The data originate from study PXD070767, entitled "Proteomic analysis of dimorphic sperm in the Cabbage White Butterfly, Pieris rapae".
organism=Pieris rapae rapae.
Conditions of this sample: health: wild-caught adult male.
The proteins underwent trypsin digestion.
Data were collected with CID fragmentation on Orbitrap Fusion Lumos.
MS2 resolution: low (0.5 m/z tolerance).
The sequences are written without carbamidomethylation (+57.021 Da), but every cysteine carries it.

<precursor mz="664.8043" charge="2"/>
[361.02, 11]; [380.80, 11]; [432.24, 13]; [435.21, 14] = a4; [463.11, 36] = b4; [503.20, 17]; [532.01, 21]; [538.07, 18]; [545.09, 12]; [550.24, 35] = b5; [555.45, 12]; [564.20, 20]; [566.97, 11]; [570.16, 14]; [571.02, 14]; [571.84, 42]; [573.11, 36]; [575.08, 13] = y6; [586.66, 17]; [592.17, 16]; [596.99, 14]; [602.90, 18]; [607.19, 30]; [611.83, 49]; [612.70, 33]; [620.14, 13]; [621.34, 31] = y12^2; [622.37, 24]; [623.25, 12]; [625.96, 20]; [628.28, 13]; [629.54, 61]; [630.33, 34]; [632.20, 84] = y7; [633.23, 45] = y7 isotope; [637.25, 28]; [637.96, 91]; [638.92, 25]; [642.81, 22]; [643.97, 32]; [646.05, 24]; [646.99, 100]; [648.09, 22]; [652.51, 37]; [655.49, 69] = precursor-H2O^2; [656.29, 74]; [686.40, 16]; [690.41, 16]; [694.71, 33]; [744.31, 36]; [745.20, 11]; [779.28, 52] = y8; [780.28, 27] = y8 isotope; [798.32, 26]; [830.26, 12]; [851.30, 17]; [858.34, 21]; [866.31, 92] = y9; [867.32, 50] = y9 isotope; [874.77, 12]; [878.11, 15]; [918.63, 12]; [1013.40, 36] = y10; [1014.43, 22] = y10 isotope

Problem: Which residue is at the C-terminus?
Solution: The residue is arginine (R).

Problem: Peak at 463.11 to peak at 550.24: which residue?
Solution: Peak-to-peak difference 87.13; matches serine (S), residue mass 87.03.

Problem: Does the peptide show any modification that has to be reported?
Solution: Negative.

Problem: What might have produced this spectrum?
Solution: SPMFSFGTNGGAR
How sure: 0.99
Lower-ranked matches: none close

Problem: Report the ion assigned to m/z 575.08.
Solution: mz=575.08; ion=y6; description=the last 6 residues (TNGGAR), charge 1+

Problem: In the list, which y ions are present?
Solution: y6, y7, y8, y9, y10 and y12.